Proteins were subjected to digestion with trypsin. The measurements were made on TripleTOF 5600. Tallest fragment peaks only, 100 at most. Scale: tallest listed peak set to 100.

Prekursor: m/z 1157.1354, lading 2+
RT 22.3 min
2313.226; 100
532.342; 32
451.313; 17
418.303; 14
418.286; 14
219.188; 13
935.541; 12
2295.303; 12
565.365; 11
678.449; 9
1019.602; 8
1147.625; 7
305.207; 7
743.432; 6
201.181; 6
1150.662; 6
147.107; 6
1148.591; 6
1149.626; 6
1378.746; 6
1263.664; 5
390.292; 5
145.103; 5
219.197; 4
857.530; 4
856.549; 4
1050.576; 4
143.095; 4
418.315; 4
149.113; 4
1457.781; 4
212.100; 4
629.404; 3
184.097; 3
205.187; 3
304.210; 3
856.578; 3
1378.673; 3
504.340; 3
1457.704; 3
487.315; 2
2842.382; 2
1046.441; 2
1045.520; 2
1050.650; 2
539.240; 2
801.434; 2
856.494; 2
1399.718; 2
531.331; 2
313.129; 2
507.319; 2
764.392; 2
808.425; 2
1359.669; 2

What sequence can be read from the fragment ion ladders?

Neutral mass 2312.256 Da (precursor m/z 1157.1354, 2+).

Stepping through the y ions from the C-terminus, beginning from water plus a proton (19.018):
y1 451.313: +432.295 = K(+304.21)
y2 565.365: +114.052 = N
y3 678.449: +113.084 = L/I
y5 935.541: +257.092 = a gap (could be C(+57.02) + P, or E + Q, in either order)
y6 1050.576: +115.035 = D
y(n) 1457.704: +407.128 = an unread stretch
From the last y ion to the whole peptide (MH+): 855.56 = an unread stretch

The b ladder begins at 1.007 (a proton) and is read from the N-terminus:
b1 418.303: +417.296 = L/I with the terminal +304.21
b2 532.342: +114.039 = N
b3 629.404: +97.062 = P
b4 743.432: +114.028 = N
b(n) 1263.664: +520.232 = an unread stretch
b(n) 1378.673: +115.009 = D

Given the precursor mass, the b ion at 743.432 and the y ion at 1457.704 break bonds that are 113.13 apart: L/I

Result: (itraq8)-LNPNL<gap 407.128>D<gap 257.092>LNK(itraq8), incomplete where a mass is shown. Read L as L or I.

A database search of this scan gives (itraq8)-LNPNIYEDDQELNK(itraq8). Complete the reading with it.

Gap 407.128 -> YED (407.133)
Gap 257.092 -> QE (257.101)
Whole peptide: calculated 2312.211 Da, measured 2312.256.

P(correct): 0.99
Explained peaks:
m/z 451.31: y1
m/z 565.37: y2
m/z 678.45: y3
m/z 935.54: y5
m/z 1050.58: y6
m/z 1457.70: y9
m/z 418.30: b1
m/z 532.34: b2
m/z 629.40: b3
m/z 743.43: b4
m/z 1019.60: b6
m/z 1263.66: b8
m/z 1378.67: b9
m/z 504.34: a2
m/z 1148.59: p-NH3^2+
m/z 2313.23: p